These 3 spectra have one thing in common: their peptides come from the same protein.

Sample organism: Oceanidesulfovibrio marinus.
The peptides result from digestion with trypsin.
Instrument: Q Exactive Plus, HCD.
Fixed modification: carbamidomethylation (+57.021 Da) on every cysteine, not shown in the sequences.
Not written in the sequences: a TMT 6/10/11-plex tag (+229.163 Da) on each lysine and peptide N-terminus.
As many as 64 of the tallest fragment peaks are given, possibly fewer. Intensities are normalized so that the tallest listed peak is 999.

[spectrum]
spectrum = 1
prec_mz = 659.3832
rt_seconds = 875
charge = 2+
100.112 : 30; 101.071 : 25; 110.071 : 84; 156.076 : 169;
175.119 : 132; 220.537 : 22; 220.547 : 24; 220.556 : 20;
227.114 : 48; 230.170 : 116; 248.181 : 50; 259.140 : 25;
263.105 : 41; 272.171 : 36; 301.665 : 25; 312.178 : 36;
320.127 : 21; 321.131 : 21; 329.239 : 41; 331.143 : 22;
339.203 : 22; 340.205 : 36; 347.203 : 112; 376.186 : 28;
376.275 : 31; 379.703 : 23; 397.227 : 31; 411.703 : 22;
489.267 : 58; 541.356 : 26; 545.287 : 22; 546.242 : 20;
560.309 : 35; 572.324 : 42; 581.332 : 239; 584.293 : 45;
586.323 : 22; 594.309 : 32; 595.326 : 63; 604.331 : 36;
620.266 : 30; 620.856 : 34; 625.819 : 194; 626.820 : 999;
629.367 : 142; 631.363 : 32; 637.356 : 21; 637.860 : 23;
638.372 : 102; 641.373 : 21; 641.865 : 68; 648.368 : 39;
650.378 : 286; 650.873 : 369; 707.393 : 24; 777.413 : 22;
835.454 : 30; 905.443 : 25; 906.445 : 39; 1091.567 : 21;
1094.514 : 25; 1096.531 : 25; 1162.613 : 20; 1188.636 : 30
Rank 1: FRDEIRPR (confidence 0.95)
Labelled peaks: 175.12 = y1, 230.17 = whole tag, 272.17 = y2, 541.36 = y4, 572.32 = b7++, 648.37 = b3, 650.38 = precursor-H2O++, 650.87 = precursor-NH3++, 777.41 = b4

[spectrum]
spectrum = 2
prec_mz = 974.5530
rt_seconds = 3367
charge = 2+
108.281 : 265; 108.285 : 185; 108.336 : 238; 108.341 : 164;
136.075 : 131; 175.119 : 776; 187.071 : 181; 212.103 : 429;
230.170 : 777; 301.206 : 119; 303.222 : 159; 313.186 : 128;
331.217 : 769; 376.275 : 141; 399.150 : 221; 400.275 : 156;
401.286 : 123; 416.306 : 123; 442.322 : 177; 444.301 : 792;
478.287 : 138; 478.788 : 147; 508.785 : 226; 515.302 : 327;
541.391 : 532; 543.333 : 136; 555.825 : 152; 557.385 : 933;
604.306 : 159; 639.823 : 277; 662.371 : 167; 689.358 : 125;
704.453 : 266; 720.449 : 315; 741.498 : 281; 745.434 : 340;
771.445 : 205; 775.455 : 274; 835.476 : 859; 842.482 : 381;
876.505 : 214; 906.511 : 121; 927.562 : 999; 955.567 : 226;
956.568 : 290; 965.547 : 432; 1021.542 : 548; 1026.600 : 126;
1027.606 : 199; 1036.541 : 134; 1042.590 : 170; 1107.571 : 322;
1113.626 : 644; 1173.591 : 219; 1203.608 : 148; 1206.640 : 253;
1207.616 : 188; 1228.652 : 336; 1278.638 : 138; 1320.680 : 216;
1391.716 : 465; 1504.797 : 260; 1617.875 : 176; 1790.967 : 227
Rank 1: TLLYDADGEAVAVLLR (confidence 0.99)
Labelled peaks: 136.08 = imm. Y, 175.12 = y1, 187.07 = internal DA, 230.17 = whole tag, 303.22 = a1, 331.22 = b1, 401.29 = y3, 416.31 = a2, 444.30 = b2, 557.39 = b3, 720.45 = b4, 741.50 = y7, 835.48 = b5, 906.51 = b6, 927.56 = y9, 965.55 = precursor-H2O++, 1021.54 = b7, 1042.59 = y10, 1113.63 = y11, 1228.65 = y12, 1278.64 = b10, 1391.72 = y13, 1504.80 = y14, 1617.88 = y15
Apparently also in the isolation window: AVDFLPESDIPNVFR [z=2] - 400.28 = b2, 515.30 = b3, 662.37 = b4, 745.43 = y6, 775.46 = b5, 1173.59 = y10, 1203.61 = b9

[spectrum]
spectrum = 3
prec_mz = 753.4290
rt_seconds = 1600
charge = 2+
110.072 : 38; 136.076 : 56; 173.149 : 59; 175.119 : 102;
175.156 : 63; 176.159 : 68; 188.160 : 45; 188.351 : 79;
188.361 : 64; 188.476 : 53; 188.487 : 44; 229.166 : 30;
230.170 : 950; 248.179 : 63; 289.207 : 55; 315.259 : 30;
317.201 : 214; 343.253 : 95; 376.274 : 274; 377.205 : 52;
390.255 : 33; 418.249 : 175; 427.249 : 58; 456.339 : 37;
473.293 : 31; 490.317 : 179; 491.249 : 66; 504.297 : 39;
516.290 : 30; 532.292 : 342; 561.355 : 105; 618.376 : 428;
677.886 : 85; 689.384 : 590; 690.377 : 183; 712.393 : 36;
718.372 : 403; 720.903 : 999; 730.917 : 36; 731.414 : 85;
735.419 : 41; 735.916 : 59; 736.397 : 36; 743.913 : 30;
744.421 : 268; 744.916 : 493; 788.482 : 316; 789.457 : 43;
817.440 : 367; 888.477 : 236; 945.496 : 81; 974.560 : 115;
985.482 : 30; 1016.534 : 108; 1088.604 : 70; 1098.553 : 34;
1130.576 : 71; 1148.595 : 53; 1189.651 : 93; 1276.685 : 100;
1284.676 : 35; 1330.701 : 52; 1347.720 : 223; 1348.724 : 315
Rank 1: STNWVAGANK (confidence 0.99)
Labelled peaks: 230.17 = whole tag, 289.21 = a1, 317.20 = b1, 376.27 = y1, 390.26 = a2, 418.25 = b2, 473.29 = y2-NH3, 490.32 = y2, 504.30 = a3, 532.29 = b3, 561.36 = y3, 618.38 = y4, 690.38 = a4, 718.37 = b4, 744.42 = precursor-H2O++, 744.92 = precursor-NH3++, 788.48 = y6, 817.44 = b5, 888.48 = b6, 945.50 = b7, 974.56 = y7, 1016.53 = b8, 1088.60 = y8, 1130.58 = b9, 1189.65 = y9

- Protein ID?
  Proline--tRNA ligase (proS, A0A6P1ZGF5).

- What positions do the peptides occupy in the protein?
  FRDEIRPR (139-146), TLLYDADGEAVAVLLR (281-296), STNWVAGANK (354-363).

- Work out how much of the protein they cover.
  Covered residues: 34/576 (6%).